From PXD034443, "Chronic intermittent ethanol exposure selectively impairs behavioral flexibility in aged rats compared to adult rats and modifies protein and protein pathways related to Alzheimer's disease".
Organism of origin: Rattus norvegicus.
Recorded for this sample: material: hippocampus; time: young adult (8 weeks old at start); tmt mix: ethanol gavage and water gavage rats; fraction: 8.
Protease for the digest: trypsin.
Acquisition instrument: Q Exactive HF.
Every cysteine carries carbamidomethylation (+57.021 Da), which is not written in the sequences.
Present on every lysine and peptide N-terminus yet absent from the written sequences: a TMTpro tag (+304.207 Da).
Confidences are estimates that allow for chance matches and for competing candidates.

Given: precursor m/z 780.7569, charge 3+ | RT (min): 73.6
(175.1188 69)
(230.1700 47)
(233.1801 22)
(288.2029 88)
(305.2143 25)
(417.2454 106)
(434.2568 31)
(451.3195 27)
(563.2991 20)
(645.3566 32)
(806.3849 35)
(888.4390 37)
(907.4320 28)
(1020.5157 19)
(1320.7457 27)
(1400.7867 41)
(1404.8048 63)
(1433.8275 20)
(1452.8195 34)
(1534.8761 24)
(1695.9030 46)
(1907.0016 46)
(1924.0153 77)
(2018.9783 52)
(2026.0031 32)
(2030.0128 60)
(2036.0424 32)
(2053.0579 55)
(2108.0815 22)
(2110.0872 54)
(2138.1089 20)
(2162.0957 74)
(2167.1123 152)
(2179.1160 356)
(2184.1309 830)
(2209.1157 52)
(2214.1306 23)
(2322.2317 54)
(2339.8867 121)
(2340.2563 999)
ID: EENETLKNEIDELR
How sure: 99%
Other contenders: none in contention
Modified residues: only the fixed ones
Calculated mass: 2339.2466 Da
Precursor error: +1.0 ppm
Share of listed intensity explained: 47%
Bonds covered: 10 of 13
Organism: Rattus norvegicus
Observed mass: 2339.249 Da
Stretches of unproven order: N3-E4, N8-E9, I10-D11
Peaks accounted for:
y_1+	175.1188
y_2+	288.2029
y_3+	417.2454
y_5+	645.3566
y_7+	888.4390
y_8+	1320.7457
y_9+	1433.8275
y_10+	1534.8761
y_13+	1907.0016
b_1+	434.2568
b_2+	563.2991
b_4+	806.3849
b_5+	907.4320
b_6+	1020.5157
b_7+	1452.8195
b_9+	1695.9030
b_11+	1924.0153
b_12+	2053.0579
b_12-NH3+	2036.0424
p+	2340.2563
whole tag	305.2143